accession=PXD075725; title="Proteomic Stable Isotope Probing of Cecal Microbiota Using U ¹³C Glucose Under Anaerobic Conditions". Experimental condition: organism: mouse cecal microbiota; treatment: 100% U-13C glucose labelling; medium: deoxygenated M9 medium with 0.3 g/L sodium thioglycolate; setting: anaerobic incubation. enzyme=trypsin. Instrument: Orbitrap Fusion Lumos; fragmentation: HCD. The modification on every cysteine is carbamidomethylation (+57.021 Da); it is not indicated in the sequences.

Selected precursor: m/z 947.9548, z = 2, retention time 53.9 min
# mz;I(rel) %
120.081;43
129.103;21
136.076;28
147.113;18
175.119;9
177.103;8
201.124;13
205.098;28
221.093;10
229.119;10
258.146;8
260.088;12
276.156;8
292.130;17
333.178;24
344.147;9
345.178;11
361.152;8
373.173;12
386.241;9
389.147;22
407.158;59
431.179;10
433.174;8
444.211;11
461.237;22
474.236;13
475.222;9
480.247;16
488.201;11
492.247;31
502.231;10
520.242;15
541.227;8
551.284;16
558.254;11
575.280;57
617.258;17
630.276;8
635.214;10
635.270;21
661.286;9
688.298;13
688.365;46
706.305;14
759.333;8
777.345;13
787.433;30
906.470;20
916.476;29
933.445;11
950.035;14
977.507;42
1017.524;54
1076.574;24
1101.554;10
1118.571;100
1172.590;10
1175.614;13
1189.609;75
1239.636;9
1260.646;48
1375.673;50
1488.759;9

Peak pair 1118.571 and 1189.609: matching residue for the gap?
The two peaks differ by 71.038; this matches alanine (A), residue mass 71.037.

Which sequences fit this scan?
FGSDLDAATTEVLNQGEK, secure

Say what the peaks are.
y1 = 147.113, y2 = 276.156, y3 = 333.178, y4 = 461.237, y5 = 575.280, y6 = 688.365, y7 = 787.433, y8 = 916.476, y9 = 1017.524, y10 = 1118.571, y11 = 1189.609, y12 = 1260.646, y13 = 1375.673, y14 = 1488.759, b2 = 205.098, b3 = 292.130, b4 = 407.158, b5 = 520.242, b6 = 635.270, b7 = 706.305, b8 = 777.345, y1-H2O = 129.103, y2-H2O = 258.146, y4-NH3 = 444.211, y5-NH3 = 558.254, y10-NH3 = 1101.554, y11-NH3 = 1172.590, b4-H2O = 389.147, b5-H2O = 502.231, b6-H2O = 617.258, b7-H2O = 688.298, b8-H2O = 759.333, a2 = 177.103, a5 = 492.247, DL-CO internal = 201.124, DL internal = 229.119, GSD internal = 260.088, DLD internal = 344.147, AATT internal = 345.178, GSDL internal = 373.173, SDLD internal = 431.179, imm(F) = 120.081

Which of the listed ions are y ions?
y1, y2, y3, y4, y5, y6, y7, y8, y9, y10, y11, y12, y13 and y14.

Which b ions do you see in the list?
b2, b3, b4, b5, b6, b7 and b8.

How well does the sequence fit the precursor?
By calculation the m/z is 947.9551, which means an error of -0.3 ppm.

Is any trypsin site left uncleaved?
The peptide contains none.